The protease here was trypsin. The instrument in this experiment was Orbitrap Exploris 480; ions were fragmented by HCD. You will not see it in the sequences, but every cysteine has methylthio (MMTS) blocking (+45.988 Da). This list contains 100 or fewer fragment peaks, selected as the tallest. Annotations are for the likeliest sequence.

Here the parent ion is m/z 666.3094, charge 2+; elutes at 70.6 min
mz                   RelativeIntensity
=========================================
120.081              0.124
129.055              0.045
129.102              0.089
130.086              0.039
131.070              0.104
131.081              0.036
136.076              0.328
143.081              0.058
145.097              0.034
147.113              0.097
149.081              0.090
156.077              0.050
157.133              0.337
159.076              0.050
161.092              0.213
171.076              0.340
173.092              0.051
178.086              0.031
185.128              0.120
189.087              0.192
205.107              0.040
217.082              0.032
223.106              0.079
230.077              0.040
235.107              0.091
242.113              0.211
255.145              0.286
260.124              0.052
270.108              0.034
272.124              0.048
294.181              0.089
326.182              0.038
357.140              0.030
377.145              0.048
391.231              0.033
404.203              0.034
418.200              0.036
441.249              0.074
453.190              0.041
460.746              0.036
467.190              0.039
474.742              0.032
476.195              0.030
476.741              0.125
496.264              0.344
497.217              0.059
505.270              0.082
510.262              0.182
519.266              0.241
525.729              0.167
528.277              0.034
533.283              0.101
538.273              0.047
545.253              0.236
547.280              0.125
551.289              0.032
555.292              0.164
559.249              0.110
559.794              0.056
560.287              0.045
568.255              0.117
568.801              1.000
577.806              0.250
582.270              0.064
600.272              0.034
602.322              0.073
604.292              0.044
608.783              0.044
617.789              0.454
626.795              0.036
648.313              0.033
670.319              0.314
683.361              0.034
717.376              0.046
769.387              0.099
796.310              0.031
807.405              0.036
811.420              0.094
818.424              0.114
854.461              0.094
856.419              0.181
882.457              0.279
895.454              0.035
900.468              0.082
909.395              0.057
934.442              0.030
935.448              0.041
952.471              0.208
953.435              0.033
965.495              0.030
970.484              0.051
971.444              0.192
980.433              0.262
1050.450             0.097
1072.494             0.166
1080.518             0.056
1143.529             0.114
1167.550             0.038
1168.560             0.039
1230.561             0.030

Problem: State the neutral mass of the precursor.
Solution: It is 1330.604 Da, since (m/z − 1.00728) × 2 gives that value.

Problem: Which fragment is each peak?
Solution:
  147.113 y(1)
  294.181 y(2)
  441.249 y(3)
  555.292 y(4)
  670.319 y(5)
  769.387 y(6)
  856.419 y(7)
  971.444 y(8)
  1072.494 y(9)
  1143.529 y(10)
  1230.561 y(11)
  189.087 b(2)
  260.124 b(3)
  476.195 b(5)
  129.102 y(1)-H2O
  130.086 y(1)-NH3
  953.435 y(8)-H2O
  171.076 b(2)-H2O
  242.113 b(3)-H2O
  161.092 a(2)
  377.145 N(+0.98)NF internal
  120.081 imm. F

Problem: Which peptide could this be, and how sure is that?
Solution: TSATDSVN(+0.98)NFFK, probability 98%

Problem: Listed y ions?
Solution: y1, y2, y3, y4, y5, y6, y7, y8, y9, y10 and y11.

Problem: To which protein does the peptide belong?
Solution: Rhodanese domain-containing protein (AXG93_4295s1340, A0A176WAV0), residues 245 to 256.

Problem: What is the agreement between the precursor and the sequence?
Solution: Theory gives m/z 666.3093; the error is then +0.1 ppm.

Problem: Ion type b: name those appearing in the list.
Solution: b2, b3 and b5.